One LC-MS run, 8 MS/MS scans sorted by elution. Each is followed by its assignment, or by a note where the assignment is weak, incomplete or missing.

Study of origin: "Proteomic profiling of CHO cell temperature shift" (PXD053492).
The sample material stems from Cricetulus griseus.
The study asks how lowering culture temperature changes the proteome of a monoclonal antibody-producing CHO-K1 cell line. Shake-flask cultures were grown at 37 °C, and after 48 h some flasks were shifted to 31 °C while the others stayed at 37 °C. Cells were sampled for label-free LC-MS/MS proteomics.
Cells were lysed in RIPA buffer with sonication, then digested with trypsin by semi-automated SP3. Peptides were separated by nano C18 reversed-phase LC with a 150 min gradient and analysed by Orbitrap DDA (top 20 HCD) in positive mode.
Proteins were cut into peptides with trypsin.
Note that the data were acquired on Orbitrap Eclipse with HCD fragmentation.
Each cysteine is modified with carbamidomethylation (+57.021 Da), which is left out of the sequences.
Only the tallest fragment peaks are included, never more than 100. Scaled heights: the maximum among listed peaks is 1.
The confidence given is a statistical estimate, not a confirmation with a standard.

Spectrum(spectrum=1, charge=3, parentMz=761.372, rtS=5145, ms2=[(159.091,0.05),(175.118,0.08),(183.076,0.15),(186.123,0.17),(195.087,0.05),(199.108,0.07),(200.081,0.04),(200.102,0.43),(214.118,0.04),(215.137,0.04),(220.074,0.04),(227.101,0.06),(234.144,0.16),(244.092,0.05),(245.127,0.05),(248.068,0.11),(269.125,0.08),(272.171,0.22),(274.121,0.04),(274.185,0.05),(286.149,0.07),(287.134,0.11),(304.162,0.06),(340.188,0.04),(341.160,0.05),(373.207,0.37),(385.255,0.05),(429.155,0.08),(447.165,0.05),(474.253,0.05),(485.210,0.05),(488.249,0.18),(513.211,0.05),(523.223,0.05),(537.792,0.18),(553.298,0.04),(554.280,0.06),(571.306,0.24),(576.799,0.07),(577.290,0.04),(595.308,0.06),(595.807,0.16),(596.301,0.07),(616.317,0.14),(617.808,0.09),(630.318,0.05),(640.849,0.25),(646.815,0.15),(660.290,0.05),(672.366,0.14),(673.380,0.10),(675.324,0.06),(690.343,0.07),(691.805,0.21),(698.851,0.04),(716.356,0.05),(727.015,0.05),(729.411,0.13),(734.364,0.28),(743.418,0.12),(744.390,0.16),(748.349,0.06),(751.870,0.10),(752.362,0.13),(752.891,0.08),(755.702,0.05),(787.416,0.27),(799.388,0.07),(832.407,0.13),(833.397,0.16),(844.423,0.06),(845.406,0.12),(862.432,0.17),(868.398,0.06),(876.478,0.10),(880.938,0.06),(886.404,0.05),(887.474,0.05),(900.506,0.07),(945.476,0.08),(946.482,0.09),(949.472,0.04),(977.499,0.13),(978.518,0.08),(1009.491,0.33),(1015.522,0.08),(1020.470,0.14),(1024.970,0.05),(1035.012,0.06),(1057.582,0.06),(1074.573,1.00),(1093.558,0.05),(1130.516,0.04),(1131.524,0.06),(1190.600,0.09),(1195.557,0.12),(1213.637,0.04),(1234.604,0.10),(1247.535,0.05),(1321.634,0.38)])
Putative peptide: NVDGHYISPFHDIPLEVDSK (very high)
Chemical formula: C103H152N26O33 | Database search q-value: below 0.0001 | From protein: inorganic diphosphatase (LOC100756805, A0A8C2M1F1) | Order not shown by the fragments: N1-V2, G4-H5, Y6-I7, P9-F10, P14-L15, E16-D18, S19-K20
Peak assignments: 787.416 [y7], 691.805 [b12^2+], 186.123 [a2], 234.144 [y2], 672.366 [y6-H2O], 977.499 [y17^2+], 1015.522 [y9], 576.799 [y10^2+], 690.343 [y12-NH3^2+], 900.506 [y8], 799.388 [b7], 1035.012 [y18^2+], 748.349 [b13^2+], 868.398 [b8-H2O], 844.423 [b15-H2O^2+], 523.223 [b5], 886.404 [b8], 1024.970 [b18^2+], 755.702 [p-NH3^3+], 214.118 [b2], 1130.516 [b10], 577.290 [y5], 698.851 [y12^2+]
Probable second peptide in the scan: AQSCPTFLCALPR (2+), giving 175.118 [y1], 200.102 [b2], 272.171 [y2], 287.134 [b3], 385.255 [y3], 447.165 [b4], 616.317 [y5], 876.478 [y7], 1074.573 [y9], 1234.604 [y10], 1321.634 [y11]

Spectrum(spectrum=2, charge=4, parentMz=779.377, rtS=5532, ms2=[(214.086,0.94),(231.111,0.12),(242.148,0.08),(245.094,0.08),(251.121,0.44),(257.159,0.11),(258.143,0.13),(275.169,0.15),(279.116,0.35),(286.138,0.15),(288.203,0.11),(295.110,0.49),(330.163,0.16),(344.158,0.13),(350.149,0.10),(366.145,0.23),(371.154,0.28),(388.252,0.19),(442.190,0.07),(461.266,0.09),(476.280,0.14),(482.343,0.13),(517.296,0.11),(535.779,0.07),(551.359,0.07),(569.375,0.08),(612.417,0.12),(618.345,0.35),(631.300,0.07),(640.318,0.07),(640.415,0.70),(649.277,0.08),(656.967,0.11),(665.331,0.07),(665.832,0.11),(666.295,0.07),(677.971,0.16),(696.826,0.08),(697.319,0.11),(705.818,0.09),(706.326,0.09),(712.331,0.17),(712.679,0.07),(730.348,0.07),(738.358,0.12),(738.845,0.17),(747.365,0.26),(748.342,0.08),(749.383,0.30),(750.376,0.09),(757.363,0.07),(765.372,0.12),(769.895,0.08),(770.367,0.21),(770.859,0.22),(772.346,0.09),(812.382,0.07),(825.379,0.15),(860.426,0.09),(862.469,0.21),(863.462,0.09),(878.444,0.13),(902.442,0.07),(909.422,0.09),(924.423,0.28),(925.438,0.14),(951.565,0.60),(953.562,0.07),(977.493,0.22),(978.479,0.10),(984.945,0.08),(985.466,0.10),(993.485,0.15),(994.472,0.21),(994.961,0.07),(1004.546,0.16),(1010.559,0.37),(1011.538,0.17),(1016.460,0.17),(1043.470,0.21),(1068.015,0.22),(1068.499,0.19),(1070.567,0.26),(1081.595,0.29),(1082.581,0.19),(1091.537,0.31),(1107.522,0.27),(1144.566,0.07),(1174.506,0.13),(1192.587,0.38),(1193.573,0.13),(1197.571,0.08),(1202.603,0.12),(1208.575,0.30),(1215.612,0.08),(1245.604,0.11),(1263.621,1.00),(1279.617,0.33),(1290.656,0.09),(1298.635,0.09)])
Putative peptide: RVIISAPSADAPM(+15.99)FVMGMNQDKYDNSLK (moderate) or RVIISAPSADAPMFVMGM(+15.99)NQDKYDNSLK (very low) or RVIISAPSADAPMFVM(+15.99)GMNQDKYDNSLK (very low)
Localization is not certain.
Peak assignments for the first candidate: 640.415 [b6], 1010.559 [b10], 1081.595 [b11], 994.472 [b19-NH3^2+], 482.343 [b4], 612.417 [a6], 772.346 [y13^2+], 461.266 [y4], 569.375 [b5], 551.359 [b5-H2O]
Probable second peptide in the scan: FM(+15.99)ATNDLMTELQK (2+), giving 275.169 [y2], 295.110 [b2], 366.145 [b3], 388.252 [y3], 517.296 [y4], 618.345 [y5], 749.383 [y6], 862.469 [y7], 977.493 [y8], 1091.537 [y9], 1192.587 [y10], 1263.621 [y11]

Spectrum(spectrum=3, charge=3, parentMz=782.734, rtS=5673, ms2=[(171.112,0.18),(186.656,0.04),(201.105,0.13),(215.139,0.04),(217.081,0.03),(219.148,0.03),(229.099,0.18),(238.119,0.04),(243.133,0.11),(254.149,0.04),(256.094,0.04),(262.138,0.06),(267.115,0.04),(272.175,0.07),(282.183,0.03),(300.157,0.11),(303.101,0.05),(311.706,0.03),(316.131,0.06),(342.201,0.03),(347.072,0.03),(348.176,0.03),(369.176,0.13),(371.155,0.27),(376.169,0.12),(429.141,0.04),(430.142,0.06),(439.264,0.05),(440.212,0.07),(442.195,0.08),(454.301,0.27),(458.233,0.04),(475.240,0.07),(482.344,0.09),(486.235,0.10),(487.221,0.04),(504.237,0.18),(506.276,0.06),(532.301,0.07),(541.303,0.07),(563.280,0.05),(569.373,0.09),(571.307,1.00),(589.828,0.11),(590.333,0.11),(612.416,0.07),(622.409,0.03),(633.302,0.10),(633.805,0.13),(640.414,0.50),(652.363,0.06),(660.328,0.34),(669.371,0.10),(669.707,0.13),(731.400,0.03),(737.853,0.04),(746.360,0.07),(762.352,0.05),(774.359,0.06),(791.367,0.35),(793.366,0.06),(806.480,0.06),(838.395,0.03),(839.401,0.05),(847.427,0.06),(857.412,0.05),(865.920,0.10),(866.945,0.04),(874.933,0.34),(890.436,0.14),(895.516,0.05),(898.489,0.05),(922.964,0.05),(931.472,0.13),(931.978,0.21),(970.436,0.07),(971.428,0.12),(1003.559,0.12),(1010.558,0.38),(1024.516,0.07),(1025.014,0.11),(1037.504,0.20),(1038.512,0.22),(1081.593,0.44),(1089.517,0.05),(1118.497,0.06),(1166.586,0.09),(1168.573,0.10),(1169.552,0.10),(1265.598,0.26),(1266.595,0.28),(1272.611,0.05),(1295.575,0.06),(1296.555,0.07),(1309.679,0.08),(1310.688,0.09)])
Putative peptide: RVIISAPSADAPMFVMGVNQDK (very high)
Chemical formula: C102H168N28O31S2 | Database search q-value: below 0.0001 | Order not shown by the fragments: R1-I4, P7-D10, G17-V18, N19-Q20, D21-K22
Peak assignments: 640.414 [b6], 1081.593 [b11], 1010.558 [b10], 791.367 [y7], 660.328 [y6], 1266.595 [y11 iso1], 371.155 [int(PSAD)], 1265.598 [y11], 1038.512 [y9 iso1], 1037.504 [y9], 504.237 [y4], 890.436 [y8], 633.805 [y11^2+ iso1], 376.169 [int(PMF)], 590.333 [b12^2+ iso1], 589.828 [b12^2+], 633.302 [y11^2+], 486.235 [y4-H2O], 1310.688 [b13 iso1], 482.344 [b4], 569.373 [b5], 1309.679 [b13], 442.195 [int(PSADA)], 612.416 [a6], 541.303 [b11^2+], 532.301 [b11-H2O^2+], 806.480 [b8-H2O], 262.138 [y2], 439.264 [b9-H2O^2+], 311.706 [b6-H2O^2+]

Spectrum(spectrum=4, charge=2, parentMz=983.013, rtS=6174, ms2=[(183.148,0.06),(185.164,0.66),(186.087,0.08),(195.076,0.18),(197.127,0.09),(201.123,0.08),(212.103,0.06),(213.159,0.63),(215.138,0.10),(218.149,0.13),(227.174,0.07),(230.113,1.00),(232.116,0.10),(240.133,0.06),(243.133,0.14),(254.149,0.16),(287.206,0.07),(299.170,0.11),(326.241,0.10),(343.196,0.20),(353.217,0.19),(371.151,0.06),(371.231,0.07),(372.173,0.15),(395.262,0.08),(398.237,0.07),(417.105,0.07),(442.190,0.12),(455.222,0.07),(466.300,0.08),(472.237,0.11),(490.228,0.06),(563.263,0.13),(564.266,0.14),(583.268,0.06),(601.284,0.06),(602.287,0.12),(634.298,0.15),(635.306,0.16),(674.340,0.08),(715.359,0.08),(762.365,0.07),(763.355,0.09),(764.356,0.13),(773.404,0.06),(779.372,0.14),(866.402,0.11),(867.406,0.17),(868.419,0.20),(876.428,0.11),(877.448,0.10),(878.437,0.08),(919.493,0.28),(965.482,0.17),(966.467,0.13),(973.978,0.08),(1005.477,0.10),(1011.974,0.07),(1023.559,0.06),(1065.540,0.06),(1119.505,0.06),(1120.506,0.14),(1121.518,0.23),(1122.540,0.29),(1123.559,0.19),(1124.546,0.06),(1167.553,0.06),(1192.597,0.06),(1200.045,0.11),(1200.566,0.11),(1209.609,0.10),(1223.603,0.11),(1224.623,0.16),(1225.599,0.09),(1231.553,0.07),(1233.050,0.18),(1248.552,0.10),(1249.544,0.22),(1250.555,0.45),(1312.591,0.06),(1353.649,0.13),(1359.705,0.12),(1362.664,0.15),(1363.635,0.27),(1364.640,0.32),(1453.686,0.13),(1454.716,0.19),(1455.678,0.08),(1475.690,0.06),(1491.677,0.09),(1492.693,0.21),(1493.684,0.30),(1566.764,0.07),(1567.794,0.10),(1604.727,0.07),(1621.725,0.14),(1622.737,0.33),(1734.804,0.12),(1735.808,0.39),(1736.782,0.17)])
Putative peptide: ILSEAEIDAHLVALAERD (high)
Chemical formula: C85H141N23O30 | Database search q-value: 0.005 | Order not shown by the fragments: S3-I7, D8-A9, H10-L11, A13-L14, A15-D18
Peak assignments: 1209.609 [y11], 674.340 [y6], 227.174 [b2], 1023.559 [y9], 773.404 [y7], 490.228 [y4], 1192.597 [y11-NH3]
Probable second peptide in the scan: TQLEELEDELQATEDAK (2+), giving 218.149 [y2], 230.113 [b2], 343.196 [b3], 472.237 [b4], 563.263 [y5], 634.298 [y6], 1119.505 [y10], 1248.552 [y11]

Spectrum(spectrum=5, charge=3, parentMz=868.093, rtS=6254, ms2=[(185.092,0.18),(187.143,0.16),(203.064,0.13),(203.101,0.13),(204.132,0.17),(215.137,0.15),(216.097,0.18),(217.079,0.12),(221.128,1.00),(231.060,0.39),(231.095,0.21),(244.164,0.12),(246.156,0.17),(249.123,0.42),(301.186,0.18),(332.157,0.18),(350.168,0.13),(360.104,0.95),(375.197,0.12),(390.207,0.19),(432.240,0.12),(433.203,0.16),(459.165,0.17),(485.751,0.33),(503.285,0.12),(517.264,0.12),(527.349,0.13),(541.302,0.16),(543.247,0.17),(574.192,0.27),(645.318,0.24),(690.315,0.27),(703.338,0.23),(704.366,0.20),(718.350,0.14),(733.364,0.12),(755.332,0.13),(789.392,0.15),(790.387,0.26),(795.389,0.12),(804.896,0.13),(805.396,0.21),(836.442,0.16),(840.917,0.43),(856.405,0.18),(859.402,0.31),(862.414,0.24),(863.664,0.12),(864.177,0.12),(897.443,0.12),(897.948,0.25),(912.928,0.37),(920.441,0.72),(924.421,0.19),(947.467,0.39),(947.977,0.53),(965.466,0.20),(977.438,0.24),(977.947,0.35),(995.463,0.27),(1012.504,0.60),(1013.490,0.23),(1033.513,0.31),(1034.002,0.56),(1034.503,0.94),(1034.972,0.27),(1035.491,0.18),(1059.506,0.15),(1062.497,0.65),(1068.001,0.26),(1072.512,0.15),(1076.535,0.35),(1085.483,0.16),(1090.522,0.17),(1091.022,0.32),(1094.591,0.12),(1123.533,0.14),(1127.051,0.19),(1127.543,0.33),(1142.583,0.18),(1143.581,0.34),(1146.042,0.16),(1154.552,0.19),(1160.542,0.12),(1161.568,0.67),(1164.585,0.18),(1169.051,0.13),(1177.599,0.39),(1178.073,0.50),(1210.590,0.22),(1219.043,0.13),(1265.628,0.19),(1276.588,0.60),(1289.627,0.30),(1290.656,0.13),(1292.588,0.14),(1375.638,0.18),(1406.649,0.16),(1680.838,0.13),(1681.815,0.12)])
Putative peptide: TFTTQETITNAETAKEWFLGASR (very high)
Chemical formula: C115H176N30O39 | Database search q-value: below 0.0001 | From protein: Glucose-6-phosphate isomerase (GPI, P50309) | Order not shown by the fragments: T1-F2, A11-T13, A14-K15, W17-F18, G20-R23
Peak assignments: 221.128 [a2], 1012.504 [y18^2+], 947.977 [y17^2+], 840.917 [y15^2+], 249.123 [b2], 1177.599 [y21^2+], 947.467 [y8-H2O], 1076.535 [y19^2+], 690.315 [b6-H2O], 790.387 [y14^2+], 1068.001 [y19-NH3^2+], 897.948 [y16^2+ iso1], 862.414 [p-NH3^3+], 965.466 [y8], 390.207 [y4], 1127.051 [y20^2+], 301.186 [int(TAK)], 1164.585 [y10], 332.157 [b3-H2O], 216.097 [int(GAS)], 433.203 [b4-H2O], 836.442 [y7], 1680.838 [y15], 350.168 [b3], 1169.051 [y21-NH3^2+], 733.364 [y13^2+], 897.443 [y16^2+], 503.285 [y5]

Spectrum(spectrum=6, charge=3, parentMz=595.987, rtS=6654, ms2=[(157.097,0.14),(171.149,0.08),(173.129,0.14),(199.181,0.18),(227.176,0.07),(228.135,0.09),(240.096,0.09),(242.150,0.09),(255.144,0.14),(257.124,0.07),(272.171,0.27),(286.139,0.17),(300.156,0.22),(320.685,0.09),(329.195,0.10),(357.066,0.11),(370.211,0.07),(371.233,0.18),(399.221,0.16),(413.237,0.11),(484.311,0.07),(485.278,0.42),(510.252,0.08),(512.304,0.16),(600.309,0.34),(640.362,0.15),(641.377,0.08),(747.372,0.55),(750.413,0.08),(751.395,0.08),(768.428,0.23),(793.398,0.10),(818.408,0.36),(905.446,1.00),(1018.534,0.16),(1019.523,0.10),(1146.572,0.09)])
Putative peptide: VGELLQQISAFDNVPR (very high)
Chemical formula: C79H128N22O25 | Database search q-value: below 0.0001 | From protein: Cell growth-regulating nucleolar protein (Lyar, G3GWE6) | Order not shown by the fragments: V1-G2, P15-R16
Peak assignments: 905.446 [y8], 747.372 [y6], 485.278 [y4], 818.408 [y7], 600.309 [y5], 272.171 [y2], 768.428 [b7], 199.181 [int(LL-CO)], 371.233 [y3], 286.139 [b3], 512.304 [b5], 399.221 [b4], 1018.534 [y9], 640.362 [b6], 255.144 [y2-NH3], 157.097 [b2], 413.237 [int(GELL)], 1146.572 [y10], 242.150 [int(LQ)], 751.395 [b7-NH3], 750.413 [b7-H2O], 257.124 [int(QQ)], 227.176 [int(LL)], 484.311 [a5]

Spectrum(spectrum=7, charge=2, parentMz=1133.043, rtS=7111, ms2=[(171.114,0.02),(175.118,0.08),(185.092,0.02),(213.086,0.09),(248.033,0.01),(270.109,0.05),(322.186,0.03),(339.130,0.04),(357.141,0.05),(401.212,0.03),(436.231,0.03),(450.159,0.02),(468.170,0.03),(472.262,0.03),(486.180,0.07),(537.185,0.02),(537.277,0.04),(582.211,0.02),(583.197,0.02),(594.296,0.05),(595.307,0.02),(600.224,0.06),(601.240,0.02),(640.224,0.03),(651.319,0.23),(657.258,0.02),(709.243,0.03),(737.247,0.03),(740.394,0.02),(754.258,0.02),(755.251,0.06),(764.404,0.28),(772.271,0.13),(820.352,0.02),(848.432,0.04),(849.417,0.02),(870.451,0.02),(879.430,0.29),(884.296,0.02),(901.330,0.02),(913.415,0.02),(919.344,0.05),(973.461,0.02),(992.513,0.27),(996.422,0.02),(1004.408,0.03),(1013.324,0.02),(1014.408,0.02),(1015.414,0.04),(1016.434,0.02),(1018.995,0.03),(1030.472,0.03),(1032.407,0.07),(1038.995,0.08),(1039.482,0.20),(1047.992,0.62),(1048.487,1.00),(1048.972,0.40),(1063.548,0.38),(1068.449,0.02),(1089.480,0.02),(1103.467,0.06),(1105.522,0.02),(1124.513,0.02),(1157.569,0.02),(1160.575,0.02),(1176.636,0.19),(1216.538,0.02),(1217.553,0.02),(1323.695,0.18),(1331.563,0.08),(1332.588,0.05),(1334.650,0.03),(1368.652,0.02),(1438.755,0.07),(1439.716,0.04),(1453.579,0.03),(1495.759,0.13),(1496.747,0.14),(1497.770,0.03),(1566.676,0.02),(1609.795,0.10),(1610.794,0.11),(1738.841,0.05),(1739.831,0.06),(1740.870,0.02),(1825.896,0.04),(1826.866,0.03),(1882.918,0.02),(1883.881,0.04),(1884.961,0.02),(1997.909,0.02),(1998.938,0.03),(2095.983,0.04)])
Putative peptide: GIPDGSENGDFLALDLGGTNFR (very high)
Chemical formula: C98H149N27O35 | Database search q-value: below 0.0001 | Order not shown by the fragments: G1-I2
Peak assignments: 1048.487 [y20^2+ iso1], 1047.992 [y20^2+], 1063.548 [y10], 879.430 [y8], 764.404 [y7], 992.513 [y9], 651.319 [y6], 1039.482 [y20-NH3^2+], 1176.636 [y11], 1323.695 [y12], 1495.759 [y14], 1610.794 [y15 iso1], 1609.795 [y15], 213.086 [int(PD)], 1038.995 [y20-H2O^2+], 175.118 [y1], 1438.755 [y13], 486.180 [int(PDGSE)], 1739.831 [y16 iso1], 600.224 [int(PDGSEN)], 594.296 [y5], 1738.841 [y16], 357.141 [int(PDGS)], 270.109 [int(PDG)], 1825.896 [y17], 537.277 [y4], 436.231 [y3], 322.186 [y2], 1368.652 [b14-H2O], 1997.909 [y19], 1124.513 [p-NH3^2+], 1882.918 [y18], 185.092 [int(PD-CO)], 171.114 [b2]

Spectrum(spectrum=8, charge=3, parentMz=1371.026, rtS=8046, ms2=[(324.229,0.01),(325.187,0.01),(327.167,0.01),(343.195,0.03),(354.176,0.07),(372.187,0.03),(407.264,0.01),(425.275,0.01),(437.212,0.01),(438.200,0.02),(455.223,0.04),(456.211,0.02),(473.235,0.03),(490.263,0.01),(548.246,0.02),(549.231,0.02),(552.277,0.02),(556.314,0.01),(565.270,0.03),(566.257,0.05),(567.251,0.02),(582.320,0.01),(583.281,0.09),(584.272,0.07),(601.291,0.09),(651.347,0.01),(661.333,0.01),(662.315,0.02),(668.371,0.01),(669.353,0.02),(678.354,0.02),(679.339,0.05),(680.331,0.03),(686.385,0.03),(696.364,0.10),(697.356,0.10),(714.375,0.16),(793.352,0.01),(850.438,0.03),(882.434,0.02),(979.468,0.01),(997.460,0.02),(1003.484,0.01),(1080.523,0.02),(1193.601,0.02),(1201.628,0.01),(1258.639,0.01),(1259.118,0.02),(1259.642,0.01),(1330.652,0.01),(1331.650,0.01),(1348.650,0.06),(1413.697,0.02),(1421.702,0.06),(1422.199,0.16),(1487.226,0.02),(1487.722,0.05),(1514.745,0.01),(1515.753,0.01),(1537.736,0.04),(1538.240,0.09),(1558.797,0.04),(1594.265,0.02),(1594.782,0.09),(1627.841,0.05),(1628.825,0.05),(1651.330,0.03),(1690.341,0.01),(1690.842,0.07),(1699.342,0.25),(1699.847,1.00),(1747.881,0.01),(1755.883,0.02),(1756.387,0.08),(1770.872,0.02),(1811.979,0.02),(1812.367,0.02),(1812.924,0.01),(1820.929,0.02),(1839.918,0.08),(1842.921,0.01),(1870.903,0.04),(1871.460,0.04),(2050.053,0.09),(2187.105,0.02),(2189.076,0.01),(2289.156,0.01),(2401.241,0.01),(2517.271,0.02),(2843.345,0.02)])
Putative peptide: NGSITQIPILTMPNDDITHPIPDLTGYITEGQIYVDR (very high)
Chemical formula: C182H288N46O60S | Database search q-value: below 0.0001 | Order not shown by the fragments: N1-I4, P8-I9, P13-D15, I17-T18, P20-I21, P22-D23, G26-Y27, G31-I33, Y34-R37
Peak assignments: 1699.342 [y30^2+], 1422.199 [y25^2+ iso1], 714.375 [b7], 696.364 [b7-H2O], 697.356 [b7-NH3], 1538.240 [y27^2+ iso1], 601.291 [b6], 2050.053 [y18], 583.281 [b6-H2O], 1756.387 [y31^2+ iso1], 1839.918 [y16], 354.176 [b4-H2O], 584.272 [b6-NH3], 1690.842 [y30-NH3^2+], 1421.702 [y25^2+], 1487.722 [y26^2+ iso1], 1627.841 [y14], 1537.736 [y27^2+], 455.223 [b5-H2O], 850.438 [y7], 473.235 [b5], 372.187 [b4], 343.195 [int(ITQ)], 686.385 [a7], 1651.330 [b31-NH3^2+], 1487.226 [y26^2+], 1755.883 [y31^2+], 1413.697 [y12], 1594.265 [y28^2+], 1080.523 [y9], 456.211 [b5-NH3], 552.277 [y4], 2187.105 [y19], 1193.601 [y10], 556.314 [int(PILTM)], 1258.639 [y22^2+], 1690.341 [y30-H2O^2+], 325.187 [int(ITQ-H2O)], 1515.753 [y13 iso1], 2401.241 [y21], 324.229 [int(IPI)], 1514.745 [y13], 979.468 [y8], 425.275 [int(PILT)]